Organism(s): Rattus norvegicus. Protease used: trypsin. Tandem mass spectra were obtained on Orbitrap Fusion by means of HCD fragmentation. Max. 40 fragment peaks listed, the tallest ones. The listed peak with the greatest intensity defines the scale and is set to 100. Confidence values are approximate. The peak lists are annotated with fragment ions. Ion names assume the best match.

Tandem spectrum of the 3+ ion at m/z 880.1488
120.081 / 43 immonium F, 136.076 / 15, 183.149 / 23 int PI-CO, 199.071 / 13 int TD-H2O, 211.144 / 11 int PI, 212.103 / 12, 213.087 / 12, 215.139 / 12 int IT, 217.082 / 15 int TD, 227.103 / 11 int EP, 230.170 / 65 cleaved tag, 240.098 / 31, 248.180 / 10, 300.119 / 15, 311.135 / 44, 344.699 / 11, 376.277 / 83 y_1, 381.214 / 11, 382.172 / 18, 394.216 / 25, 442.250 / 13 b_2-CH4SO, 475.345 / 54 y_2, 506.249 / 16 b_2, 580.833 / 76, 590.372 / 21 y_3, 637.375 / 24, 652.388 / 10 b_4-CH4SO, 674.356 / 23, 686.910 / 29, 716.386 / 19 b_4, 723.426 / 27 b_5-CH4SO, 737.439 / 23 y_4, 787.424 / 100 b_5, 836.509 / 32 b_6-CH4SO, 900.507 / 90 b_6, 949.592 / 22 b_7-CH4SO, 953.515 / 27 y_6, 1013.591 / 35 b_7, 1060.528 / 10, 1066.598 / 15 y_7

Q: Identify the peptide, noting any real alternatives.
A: (+229.16)-M(+15.99)EPIAIIITDTEISEFDVK(+229.16) (99%)

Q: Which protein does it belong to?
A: A-kinase anchor protein 5 (Akap5, P24587), residues 622 to 640.

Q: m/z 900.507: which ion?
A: The annotation at m/z 900.507 is b_6, which stands for the first 6 residues (MEPIAI), charge 1+.